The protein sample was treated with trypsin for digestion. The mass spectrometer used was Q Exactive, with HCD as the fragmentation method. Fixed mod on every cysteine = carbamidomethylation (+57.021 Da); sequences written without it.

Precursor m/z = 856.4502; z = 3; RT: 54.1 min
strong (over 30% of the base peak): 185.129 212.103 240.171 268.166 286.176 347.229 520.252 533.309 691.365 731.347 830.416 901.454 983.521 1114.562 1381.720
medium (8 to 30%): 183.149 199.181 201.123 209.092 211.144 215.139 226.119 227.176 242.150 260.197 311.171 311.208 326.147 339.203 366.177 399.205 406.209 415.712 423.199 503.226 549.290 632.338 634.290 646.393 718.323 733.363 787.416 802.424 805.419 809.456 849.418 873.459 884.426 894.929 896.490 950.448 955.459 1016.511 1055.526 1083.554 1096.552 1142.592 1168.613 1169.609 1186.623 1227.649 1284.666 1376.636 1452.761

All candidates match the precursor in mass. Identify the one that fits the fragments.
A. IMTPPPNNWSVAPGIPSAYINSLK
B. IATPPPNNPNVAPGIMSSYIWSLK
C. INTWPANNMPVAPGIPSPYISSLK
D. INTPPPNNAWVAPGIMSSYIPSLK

IATPPPNNPNVAPGIMSSYIWSLK, option B. Totals of matched b and y ions: 3 for A, 17 for B, 3 for C and 3 for D.

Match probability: 99%
Peak assignments: 185.129 (b2); 201.123 (internal SL); 212.103 (internal PN); 226.119 (internal APG); 260.197 (y2); 268.166 (b3-H2O); 286.176 (b3); 311.171 (internal PNV); 326.147 (internal PNN); 339.203 (internal APGI); 347.229 (y3); 399.205 (internal PGIM); 406.209 (internal PPPN); 423.199 (internal PPNN); 520.252 (internal PPPNN); 533.309 (y4); 646.393 (y5); 787.416 (b8-H2O); 805.419 (b8); 809.456 (y6); 873.459 (y16-NH3++); 896.490 (y7); 983.521 (y8); 1016.511 (b10); 1096.552 (y9-H2O); 1114.562 (y9); 1168.613 (b12-H2O); 1169.609 (b12-H2O iso1); 1186.623 (b12); 1227.649 (y10); 1284.666 (y11); 1381.720 (y12); 1452.761 (y13)